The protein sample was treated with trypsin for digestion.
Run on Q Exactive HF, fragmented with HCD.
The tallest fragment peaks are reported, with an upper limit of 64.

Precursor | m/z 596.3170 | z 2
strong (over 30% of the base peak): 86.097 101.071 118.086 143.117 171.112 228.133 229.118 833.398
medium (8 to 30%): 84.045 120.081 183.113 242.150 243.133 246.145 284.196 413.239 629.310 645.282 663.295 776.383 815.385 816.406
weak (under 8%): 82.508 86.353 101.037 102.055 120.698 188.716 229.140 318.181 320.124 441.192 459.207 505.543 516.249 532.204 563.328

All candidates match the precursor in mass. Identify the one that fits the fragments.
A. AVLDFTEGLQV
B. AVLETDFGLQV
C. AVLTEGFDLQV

Answer: B
The b and y ion matches total 6 for A, 8 for B and 5 for C.

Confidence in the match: 99%
Fragment matches: 118.086 = y1, 246.145 = y2, 171.112 = b2, 284.196 = b3, 413.239 = b4, 629.310 = b6, 776.383 = b7, 833.398 = b8, 228.133 = y2-H2O, 229.118 = y2-NH3, 815.385 = b8-H2O, 143.117 = a2, 242.150 = int. LQ, 243.133 = int. LE, 318.181 = int. FGL, 320.124 = int. DFG, 459.207 = int. LETD, 84.045 = imm. E-H2O, 86.097 = imm. L/I, 101.071 = imm. Q, 102.055 = imm. E, 120.081 = imm. F